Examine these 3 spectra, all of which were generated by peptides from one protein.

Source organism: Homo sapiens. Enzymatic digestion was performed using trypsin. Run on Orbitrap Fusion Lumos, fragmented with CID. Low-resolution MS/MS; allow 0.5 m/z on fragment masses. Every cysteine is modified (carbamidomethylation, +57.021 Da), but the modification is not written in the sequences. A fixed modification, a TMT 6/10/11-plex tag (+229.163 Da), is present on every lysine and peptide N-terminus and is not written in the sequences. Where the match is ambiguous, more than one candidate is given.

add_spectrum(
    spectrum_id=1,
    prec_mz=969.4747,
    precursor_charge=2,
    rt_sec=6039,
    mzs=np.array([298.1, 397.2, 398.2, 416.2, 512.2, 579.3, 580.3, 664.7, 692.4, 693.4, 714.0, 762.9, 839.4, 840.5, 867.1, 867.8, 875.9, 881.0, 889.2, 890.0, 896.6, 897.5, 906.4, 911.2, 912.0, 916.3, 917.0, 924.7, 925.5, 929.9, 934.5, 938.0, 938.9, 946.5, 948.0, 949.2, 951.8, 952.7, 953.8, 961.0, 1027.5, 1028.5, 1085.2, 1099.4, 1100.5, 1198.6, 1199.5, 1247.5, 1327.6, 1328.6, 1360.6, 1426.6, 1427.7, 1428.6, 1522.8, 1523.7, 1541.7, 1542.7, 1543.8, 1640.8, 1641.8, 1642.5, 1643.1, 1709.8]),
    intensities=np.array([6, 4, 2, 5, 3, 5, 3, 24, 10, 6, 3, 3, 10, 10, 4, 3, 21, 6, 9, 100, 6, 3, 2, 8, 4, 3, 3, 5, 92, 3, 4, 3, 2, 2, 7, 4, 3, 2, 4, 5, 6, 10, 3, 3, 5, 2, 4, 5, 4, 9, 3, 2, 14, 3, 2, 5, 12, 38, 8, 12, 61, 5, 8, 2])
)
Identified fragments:
298.1  y3
397.2  y4
416.2  b1
512.2  y5
579.3  b2
692.4  b3
839.4  b4
896.6  b5
897.5  b5 isotope
1027.5  b6
1099.4  y11
1198.6  b8
1327.6  b9
1426.6  b10
1522.8  y14
1523.7  b11-H2O
1541.7  b11
1640.8  b12
Candidate peptides:
#1 WYLFGMGNEVDVHAA (99%)

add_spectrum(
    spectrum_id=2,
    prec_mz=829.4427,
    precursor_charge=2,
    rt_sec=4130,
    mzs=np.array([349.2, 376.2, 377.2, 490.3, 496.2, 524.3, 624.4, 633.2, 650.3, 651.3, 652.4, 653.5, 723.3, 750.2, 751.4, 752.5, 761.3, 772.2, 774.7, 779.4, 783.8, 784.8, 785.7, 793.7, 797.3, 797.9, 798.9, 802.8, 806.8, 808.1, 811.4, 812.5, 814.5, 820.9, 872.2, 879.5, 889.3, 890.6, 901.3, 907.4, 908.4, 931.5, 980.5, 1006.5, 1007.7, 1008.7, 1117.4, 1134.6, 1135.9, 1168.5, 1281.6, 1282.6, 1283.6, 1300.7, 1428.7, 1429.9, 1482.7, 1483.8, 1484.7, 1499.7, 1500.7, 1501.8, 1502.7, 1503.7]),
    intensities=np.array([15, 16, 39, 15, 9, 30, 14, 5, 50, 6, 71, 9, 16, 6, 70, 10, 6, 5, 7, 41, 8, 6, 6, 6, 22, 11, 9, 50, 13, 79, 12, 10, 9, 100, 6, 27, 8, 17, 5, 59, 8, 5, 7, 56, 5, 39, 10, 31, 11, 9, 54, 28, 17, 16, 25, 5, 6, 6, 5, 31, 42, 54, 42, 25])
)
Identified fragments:
349.2  a1
376.2  y1
377.2  b1
490.3  y2
496.2  a2
524.3  b2
624.4  a3
633.2  y3-NH3
650.3  y3
651.3  y3 isotope
652.4  b3
653.5  b3 isotope
751.4  b4
752.5  b4 isotope
761.3  y4-H2O
779.4  y4
820.9  prec-H2O 2+
879.5  b5
907.4  y5
908.4  y5 isotope
980.5  a6
1006.5  y6
1007.7  y6 isotope
1134.6  y7
1168.5  b7
1281.6  y8
Candidate peptides:
#1 FFQVQECNK (99%)

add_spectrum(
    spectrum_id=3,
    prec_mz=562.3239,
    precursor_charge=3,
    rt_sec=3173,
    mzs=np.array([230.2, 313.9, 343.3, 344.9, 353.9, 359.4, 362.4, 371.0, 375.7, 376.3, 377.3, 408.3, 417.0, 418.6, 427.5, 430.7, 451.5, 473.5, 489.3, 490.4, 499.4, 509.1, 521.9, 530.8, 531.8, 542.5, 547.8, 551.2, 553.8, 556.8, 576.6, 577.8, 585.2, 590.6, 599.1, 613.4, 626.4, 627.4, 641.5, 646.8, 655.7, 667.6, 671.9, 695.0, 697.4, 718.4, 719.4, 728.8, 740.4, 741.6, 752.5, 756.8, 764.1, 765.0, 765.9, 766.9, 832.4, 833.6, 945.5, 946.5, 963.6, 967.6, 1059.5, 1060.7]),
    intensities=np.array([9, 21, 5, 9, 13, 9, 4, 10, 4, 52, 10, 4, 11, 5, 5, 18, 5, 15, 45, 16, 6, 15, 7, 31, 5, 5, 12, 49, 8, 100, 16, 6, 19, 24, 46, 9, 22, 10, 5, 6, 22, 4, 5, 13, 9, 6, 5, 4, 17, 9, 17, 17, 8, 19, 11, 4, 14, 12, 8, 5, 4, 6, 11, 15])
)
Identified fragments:
313.9  y3 2+
343.3  b1
376.3  y1
377.3  y1 isotope
417.0  b5 2+
427.5  y5 2+
473.5  b6 2+
489.3  y2
490.4  y2 isotope
599.1  b8 2+
626.4  y3
627.4  y3 isotope
655.7  b9 2+
671.9  y9 2+
718.4  b4
740.4  y4
741.6  y4 isotope
832.4  b5
945.5  b6
946.5  b6 isotope
967.6  y6
1059.5  b7
Candidate peptides:
#1 LSCQNLNHLK (99%)

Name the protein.
Ceruloplasmin (CP, P00450).

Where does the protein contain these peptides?
WYLFGMGNEVDVHAA (283-297), LSCQNLNHLK (336-345), FFQVQECNK (351-359).

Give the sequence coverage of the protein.
Coverage = 34/1065 residues = 3%.